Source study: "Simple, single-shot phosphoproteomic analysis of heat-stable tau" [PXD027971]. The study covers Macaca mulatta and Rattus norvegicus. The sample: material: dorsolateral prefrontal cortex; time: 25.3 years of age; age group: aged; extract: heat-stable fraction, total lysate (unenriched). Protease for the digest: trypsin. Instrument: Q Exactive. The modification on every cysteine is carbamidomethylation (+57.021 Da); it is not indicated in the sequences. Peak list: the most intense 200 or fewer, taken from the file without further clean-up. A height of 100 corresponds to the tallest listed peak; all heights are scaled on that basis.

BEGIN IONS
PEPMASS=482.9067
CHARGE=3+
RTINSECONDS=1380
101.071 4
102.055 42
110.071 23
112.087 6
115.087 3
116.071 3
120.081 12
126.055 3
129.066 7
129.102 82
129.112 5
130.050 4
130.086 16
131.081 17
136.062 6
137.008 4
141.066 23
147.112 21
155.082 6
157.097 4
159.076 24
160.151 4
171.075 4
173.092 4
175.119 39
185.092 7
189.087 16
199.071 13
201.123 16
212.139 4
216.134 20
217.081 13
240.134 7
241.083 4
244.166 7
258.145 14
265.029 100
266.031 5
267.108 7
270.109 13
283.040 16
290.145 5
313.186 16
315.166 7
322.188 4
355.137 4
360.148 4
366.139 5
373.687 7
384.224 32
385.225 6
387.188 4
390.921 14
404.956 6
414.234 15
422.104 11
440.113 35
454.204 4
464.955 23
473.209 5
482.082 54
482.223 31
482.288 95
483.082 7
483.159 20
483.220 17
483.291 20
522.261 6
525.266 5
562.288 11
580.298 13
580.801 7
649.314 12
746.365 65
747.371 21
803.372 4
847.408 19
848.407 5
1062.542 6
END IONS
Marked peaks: 147.11 is y1 +K, 562.29 is y5, 649.31 is y6 +S, 746.37 is y7 +P, 373.69 is y7(2+), 847.41 is y8 +T, 1062.54 is y10 +SK, 580.30 is y11(2+) +P, 159.08 is b2 +AS, 129.10 is y1-H2O, 130.09 is y1-NH3, 258.15 is y2-H2O, 387.19 is y3-NH3, 141.07 is b2-H2O, 270.11 is b3-H2O, 131.08 is a2, 313.19 is internal-PSK, 414.23 is internal-PSKT, 101.07 is imm(Q), 102.06 is imm(E), 580.80 is y11(2+) M+1, 747.37 is y7 M+1, 848.41 is y8 M+1
ID: ASEPSKTPSSAQEK
Probability: 0.99
Next best: none close
Mods: none | Precursor mass error: -1.1 ppm | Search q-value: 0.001